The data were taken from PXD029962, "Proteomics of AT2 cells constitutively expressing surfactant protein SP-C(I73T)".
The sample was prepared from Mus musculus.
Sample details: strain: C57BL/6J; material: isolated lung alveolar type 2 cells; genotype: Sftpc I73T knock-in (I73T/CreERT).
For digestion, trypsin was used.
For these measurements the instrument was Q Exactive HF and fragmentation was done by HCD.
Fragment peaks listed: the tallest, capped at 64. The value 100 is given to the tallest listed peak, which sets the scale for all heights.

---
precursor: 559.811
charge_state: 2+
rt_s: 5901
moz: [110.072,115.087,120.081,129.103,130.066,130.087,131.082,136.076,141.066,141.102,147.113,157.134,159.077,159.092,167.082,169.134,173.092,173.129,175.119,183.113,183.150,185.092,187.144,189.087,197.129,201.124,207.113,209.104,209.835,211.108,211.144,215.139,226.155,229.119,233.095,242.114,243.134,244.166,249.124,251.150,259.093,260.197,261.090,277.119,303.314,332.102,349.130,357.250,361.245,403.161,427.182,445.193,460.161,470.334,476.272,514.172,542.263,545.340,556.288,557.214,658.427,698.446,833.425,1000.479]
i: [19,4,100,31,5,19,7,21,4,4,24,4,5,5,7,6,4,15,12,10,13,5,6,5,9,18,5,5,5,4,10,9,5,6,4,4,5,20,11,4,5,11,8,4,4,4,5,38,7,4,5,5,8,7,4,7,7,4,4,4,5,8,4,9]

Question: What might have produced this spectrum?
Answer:
  GSFEEVLPLK 99%

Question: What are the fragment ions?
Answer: 120.08 is immonium F | 129.10 is y1-H2O | 130.09 is y1-NH3 | 147.11 is y1 | 260.20 is y2 | 357.25 is y3 | 403.16 is b4-H2O | 470.33 is y4 | 698.45 is y6
Probably co-isolated: C[Carbamidomethyl]GNQAAIMELDDTLK, 3+, precursor 560.27. Ions: 332.10 is b3 | 361.25 is y3 | 460.16 is b4 | 476.27 is y4 | 833.43 is y7